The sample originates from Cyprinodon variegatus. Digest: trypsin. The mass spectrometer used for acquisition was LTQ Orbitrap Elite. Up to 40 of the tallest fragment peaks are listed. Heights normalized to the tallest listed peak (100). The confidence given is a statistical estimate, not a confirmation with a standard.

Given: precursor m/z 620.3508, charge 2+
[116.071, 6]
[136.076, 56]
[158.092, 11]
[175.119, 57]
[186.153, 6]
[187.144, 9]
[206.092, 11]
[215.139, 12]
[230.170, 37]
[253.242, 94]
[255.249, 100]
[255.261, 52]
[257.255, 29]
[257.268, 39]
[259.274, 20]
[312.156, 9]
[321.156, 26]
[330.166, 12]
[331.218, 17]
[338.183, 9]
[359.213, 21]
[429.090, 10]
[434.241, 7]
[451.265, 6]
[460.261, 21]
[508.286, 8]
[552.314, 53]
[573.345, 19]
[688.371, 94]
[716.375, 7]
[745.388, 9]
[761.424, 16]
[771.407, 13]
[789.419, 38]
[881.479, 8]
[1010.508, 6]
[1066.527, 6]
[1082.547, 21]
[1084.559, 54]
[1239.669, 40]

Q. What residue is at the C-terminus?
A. The residue is arginine (R).

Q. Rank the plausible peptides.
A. [TMT6plex]-ETLDTLYR (prob. 90%)

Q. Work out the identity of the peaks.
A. y1 at 175.119; y2 at 338.183; y3 at 451.265; y4 at 552.314; y7 at 881.479; b1 at 359.213; b2 at 460.261; b3 at 573.345; b4 at 688.371; b5 at 789.419; y1-NH3 at 158.092; y2-NH3 at 321.156; y3-NH3 at 434.241; b5-H2O at 771.407; a1 at 331.218; a5 at 761.424; int(TL-CO) at 187.144; int(TL) at 215.139; int(TLD-H2O) at 312.156; int(TLD) at 330.166; Y immonium at 136.076; whole tag at 230.170

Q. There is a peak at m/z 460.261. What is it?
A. Ion: b2. m/z: 460.261. Corresponds to the first 2 residues (ET), charge 1+.

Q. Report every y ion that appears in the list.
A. y1, y2, y3, y4 and y7.

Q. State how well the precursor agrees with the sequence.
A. m/z (calc) = 620.3428; error = +13.0 ppm.

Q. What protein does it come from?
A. Zgc:152951 (A0A3Q2CS78), residues 206 to 213.